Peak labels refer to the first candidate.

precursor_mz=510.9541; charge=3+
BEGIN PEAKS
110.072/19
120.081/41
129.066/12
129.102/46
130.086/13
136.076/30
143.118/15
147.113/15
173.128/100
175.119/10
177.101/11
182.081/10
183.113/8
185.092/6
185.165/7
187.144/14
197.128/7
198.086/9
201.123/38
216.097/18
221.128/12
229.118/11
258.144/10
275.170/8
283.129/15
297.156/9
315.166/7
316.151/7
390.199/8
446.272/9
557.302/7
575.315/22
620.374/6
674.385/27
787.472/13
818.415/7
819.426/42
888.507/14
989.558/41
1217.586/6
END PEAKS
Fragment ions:
y1 147.113
y3 446.272
y4 575.315
y5 674.385
y6 787.472
y7 888.507
y8 989.558
b2 129.066
y1-H2O 129.102
y1-NH3 130.086
y4-H2O 557.302
internal VNT-H2O 297.156
internal VNT 315.166
ID: AGVNTVTTLVENK(+57.02)K (more likely than not); or AGVNTVTTLVE(+57.02)NKK (less likely)
Positional isomers that this scan does not fully resolve.

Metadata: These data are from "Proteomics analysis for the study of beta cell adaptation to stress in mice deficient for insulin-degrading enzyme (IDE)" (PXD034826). The origin of the sample is Mus musculus. Proteolysis was carried out with trypsin. Data acquired on timsTOF. The software merged each recognised isotope cluster into one peak at charge 1.